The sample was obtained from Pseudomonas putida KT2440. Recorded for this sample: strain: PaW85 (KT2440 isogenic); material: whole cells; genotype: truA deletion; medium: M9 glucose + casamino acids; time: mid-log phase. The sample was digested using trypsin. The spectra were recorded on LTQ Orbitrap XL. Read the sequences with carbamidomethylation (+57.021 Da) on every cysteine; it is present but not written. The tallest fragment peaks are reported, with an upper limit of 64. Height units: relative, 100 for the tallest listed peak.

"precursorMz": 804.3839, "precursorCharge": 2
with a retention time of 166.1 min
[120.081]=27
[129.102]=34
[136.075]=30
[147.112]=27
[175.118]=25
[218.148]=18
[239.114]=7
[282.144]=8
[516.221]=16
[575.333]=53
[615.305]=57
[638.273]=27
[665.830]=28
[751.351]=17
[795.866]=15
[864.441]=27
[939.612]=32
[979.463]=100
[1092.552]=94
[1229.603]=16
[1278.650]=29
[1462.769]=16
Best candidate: YNTHLDLINMMSR
Est. probability: 70%
Other candidates: YNTHIDLINMMSR (30%)
Mass alone cannot separate the I and L versions.
Fragment assignments for the leading candidate:
y1 +R 175.118
y5 638.273
y6 +I 751.351
y7 +L 864.441
y8 +D 979.463
y9 +L 1092.552
y10 +H 1229.603
y10^2+ 615.305
y11^2+ +T 665.830
b4 516.221
prec-NH3^2+ 795.866
internal TH 239.114
Y immonium 136.075